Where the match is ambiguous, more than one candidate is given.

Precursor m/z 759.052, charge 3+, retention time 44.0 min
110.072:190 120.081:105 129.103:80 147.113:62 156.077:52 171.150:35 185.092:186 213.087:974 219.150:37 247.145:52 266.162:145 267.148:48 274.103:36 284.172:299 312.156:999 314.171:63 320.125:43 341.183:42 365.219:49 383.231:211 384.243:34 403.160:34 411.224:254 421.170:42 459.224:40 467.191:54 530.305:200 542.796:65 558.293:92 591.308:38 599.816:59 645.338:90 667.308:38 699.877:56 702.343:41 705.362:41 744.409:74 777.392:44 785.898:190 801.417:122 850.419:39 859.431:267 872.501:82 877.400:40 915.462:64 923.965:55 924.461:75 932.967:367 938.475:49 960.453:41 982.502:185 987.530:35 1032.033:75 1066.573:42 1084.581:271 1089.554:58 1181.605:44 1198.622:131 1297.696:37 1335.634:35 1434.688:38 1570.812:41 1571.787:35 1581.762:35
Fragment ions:
b3	312.16
b2	213.09
y16^2	932.97
y2	284.17
y9	1084.58
y15^2	859.43
b4	411.22
a4	383.23
y4	530.31
y14^2	785.90
immonium H	110.07
a2	185.09
y17^2	982.50
y2-H2O	266.16
y10	1198.62
immonium F	120.08
b5	558.29
y5	645.34
y7	872.50
y1-H2O	129.10
y16-NH3^2	924.46
y18^2	1032.03
y6	744.41
y9^2	542.80
y5-H2O^2	314.17
y1	147.11
y10^2	599.82
y19^2	1089.55
y12^2	699.88
y16-H2O^2	923.97
internal FFGD	467.19
internal VF	247.15
y2-NH3	267.15
y10-NH3	1181.61
y14-NH3^2	777.39
internal FGD	320.13
internal FGDT	421.17
y9-H2O	1066.57
internal PDK	341.18
b9-H2O	960.45
internal PDKVDF	702.34
b6	705.36
y15-H2O^2	850.42
y10-NH3^2	591.31
internal VF-CO	219.15
y11	1297.70
internal GDT	274.10
y8	987.53
Putative peptide: PDVVFFGDTVNPDKVDFVHK, probability 0.99
Mods: none; Elemental formula: C106H155N25O31; Theoretical neutral mass: 2274.1321 Da; Observed mass: 2274.134 Da

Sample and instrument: Sample conditions: run type: standard. Fragmentation = HCD. The peptides are synthetic standards.